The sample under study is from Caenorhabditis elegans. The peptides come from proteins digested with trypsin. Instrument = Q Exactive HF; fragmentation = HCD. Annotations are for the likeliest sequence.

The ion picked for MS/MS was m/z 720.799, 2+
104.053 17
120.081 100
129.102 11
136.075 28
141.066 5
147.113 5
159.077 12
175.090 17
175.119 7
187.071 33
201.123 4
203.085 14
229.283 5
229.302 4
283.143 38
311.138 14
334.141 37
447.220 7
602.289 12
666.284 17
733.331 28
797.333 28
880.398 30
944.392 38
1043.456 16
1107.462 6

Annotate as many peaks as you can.
175.12 (y(1) +R) | 666.28 (y(5)) | 797.33 (y(6) +M) | 944.39 (y(7) +F) | 1107.46 (y(8) +Y) | 187.07 (b(2) +GE) | 334.14 (b(3) +F) | 602.29 (y(5)-CH4SO) | 733.33 (y(6)-CH4SO) | 880.40 (y(7)-CH4SO) | 159.08 (a(2)) | 283.14 (internal-FY-CO) | 311.14 (internal-FY) | 104.05 (M immonium) | 120.08 (F immonium) | 136.08 (Y immonium)

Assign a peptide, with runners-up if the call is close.
  GEFYFMEM(ox)NTR 0.95

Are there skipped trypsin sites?
Count: 0.

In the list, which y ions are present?
y1, y5, y6, y7 and y8.